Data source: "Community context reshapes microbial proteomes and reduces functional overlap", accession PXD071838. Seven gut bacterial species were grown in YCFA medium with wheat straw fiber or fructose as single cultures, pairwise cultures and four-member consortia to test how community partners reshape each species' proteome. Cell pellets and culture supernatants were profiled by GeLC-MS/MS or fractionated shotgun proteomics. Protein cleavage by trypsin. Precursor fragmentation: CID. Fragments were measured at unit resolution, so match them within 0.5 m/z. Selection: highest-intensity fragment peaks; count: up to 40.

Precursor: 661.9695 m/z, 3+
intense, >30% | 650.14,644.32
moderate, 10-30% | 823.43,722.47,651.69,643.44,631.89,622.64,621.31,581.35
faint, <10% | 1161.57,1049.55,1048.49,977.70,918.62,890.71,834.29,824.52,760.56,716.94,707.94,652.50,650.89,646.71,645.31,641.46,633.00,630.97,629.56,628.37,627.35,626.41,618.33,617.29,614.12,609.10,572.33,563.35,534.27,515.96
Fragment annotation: [(534.27, "y5"), (621.31, "y6"), (722.47, "y7"), (823.43, "y8"), (626.41, "y12++"), (618.33, "b6"), (1048.49, "b10"), (1161.57, "b11"), (581.35, "b11++"), (631.89, "b12++"), (572.33, "b11-H2O++"), (824.52, "y8 isotope"), (1049.55, "b10 isotope")]
Putative peptide: VSTKDSDEDALTTSSENGK
How sure: secure
Other possibilities: nothing close
Chemical formula: C78H130N22O38
Precursor mass error: -2.5 ppm
Matched intensity: 31%
Bonds covered: 7 of 18
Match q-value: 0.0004
Source protein: ABC-type Na+ efflux pump, permease component (SAMN02745229_03654, A0A1M6E468)
Protein positions: 444-462
Measured neutral mass: 1982.887 Da
Stretches of unproven order: V1-S6, E8-A10, S15-K19